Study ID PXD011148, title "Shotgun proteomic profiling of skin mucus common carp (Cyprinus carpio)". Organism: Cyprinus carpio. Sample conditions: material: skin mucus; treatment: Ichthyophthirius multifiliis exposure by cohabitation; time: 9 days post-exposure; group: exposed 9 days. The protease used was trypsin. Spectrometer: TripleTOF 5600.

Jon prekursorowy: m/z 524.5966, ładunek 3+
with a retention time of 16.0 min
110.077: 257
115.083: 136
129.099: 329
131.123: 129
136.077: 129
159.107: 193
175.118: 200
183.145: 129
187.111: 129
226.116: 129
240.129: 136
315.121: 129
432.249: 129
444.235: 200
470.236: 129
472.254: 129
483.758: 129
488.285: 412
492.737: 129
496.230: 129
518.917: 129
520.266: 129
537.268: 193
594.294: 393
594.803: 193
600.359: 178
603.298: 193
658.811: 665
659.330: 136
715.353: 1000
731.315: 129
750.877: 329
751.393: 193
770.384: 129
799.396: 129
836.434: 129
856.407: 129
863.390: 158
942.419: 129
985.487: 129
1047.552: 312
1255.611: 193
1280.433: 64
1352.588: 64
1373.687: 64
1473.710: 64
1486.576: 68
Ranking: {"AALENADRQDVVDR": "near certain, 99%"}
Mods: none
Monoisotopic mass: 1570.7699 Da
Mass error: -1.3 ppm
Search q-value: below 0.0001
Protein: Caspase b-like (LOC122135952, A0A9Q9VXT4)
Taxon: Cyprinus carpio
Precursor neutral mass: 1570.768 Da
Order not fixed by the main ion series: A6-D7, R8-Q9, V11-D13
Identified fragments:
| m/z | ion |
|---|---|
| 175.118 | y1+ |
| 488.285 | y4+ |
| 603.298 | y5+ |
| 444.235 | y7++ |
| 537.268 | y9++ |
| 594.294 | y10++ |
| 658.811 | y11++ |
| 715.353 | y12++ |
| 750.877 | y13++ |
| 985.487 | y8-NH3+ |
| 492.737 | y8-H2O++ |
| 518.917 | precursor-NH3+++ |